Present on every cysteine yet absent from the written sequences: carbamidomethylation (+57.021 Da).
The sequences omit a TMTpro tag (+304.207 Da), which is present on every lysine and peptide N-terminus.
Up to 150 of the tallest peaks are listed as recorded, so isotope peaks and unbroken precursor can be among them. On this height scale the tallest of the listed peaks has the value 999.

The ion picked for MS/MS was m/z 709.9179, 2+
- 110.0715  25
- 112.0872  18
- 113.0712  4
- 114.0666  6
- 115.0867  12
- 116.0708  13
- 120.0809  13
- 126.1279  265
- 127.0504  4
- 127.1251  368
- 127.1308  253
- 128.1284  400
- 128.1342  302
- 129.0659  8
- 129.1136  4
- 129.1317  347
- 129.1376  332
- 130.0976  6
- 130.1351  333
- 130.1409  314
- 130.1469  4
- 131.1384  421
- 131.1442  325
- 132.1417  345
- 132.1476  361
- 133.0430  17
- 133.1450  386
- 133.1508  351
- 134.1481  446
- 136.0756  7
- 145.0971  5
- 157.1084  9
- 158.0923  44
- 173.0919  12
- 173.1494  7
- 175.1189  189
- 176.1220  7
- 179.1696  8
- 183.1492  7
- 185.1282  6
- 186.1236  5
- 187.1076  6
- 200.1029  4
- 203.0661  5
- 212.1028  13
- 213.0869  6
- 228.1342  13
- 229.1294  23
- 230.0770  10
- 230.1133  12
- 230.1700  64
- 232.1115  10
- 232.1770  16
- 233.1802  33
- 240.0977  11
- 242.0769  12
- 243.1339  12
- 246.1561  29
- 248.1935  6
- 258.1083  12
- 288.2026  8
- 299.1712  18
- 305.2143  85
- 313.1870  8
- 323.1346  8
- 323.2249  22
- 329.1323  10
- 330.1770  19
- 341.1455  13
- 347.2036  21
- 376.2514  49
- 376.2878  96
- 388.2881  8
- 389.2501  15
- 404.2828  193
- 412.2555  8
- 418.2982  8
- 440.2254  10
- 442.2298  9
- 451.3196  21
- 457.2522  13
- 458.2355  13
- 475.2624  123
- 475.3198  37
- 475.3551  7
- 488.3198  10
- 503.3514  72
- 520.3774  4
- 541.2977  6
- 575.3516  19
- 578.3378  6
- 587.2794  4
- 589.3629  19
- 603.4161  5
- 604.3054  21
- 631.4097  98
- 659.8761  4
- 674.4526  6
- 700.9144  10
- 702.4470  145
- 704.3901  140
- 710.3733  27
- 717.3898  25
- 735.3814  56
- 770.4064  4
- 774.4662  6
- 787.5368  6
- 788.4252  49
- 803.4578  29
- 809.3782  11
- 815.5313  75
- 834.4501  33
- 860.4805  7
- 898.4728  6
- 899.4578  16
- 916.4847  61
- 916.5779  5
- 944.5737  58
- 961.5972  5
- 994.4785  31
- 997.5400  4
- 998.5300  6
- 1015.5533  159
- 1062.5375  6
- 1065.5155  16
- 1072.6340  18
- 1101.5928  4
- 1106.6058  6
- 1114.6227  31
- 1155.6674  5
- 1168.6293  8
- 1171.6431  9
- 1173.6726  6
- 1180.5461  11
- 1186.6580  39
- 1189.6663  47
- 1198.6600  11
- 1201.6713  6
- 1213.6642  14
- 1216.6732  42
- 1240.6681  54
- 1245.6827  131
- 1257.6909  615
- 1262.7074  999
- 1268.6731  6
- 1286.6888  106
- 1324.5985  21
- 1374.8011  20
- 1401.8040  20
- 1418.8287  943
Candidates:
1. VVQALEQTAR, 99%
Elemental formula: C55[13C]7H108N16[15N]2O19 | Calculated mass: 1417.8214 Da | Intensity explained: 72% | Bond coverage: 9 of 9 | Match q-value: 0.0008 | From protein: Translin (TSN, A0A9F2R140) | Residues: 27-36 | Observed mass: 1417.821 Da
What each peak is:
p	1418.8287
reporter	134.1481
reporter	131.1384
reporter	128.1284
reporter	133.1450
reporter	127.1251
reporter	132.1476
reporter	133.1508
reporter	129.1317
reporter	132.1417
reporter	130.1351
reporter	129.1376
reporter	131.1442
reporter	130.1409
reporter	128.1342
reporter	126.1279
reporter	127.1308
b1	404.2828
y1	175.1189
y9	1015.5533
b4	702.4470
y4	475.2624
b3	631.4097
a1	376.2878
tag ion	305.2143
b5	815.5313
b2	503.3514
y8	916.4847
b6	944.5737
y7	788.4252
y1-NH3	158.0923
y2	246.1561
y6	717.3898
y2-NH3	229.1294
y3	347.2036
y5	604.3054
y3-NH3	330.1770
immonium R-NH3	112.0872
internal VQA	299.1712
b7	1072.6340
y8-NH3	899.4578
y4-NH3	458.2355
y4-H2O	457.2522
p-H2O++	700.9144
internal QALE	442.2298
y1-H2O	157.1084
internal VQAL	412.2555
internal QAL	313.1870
a2	475.3551
y1 M+1	176.1220
a5	787.5368
y9-NH3	998.5300
b8	1173.6726
y8-H2O	898.4728
a4	674.4526
a3	603.4161
a6	916.5779
b8-H2O	1155.6674
immonium R	129.1136
reporter	130.1469
y9-H2O	997.5400
y5-NH3	587.2794

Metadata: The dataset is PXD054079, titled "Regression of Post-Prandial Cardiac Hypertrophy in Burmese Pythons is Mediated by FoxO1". Organism: Python bivittatus. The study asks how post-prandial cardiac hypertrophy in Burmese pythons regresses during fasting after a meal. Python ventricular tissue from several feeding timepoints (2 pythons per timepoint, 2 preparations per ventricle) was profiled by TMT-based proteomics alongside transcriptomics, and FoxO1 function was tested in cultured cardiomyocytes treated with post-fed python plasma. Conditions of this sample: material: heart ventricle tissue; mixed: pooled feeding timepoints (TMT multiplex). The enzyme used for digestion was trypsin. Source instrument: Q Exactive HF-X. Multiply charged fragments may be listed at their singly charged m/z, since the data were charge-deconvoluted.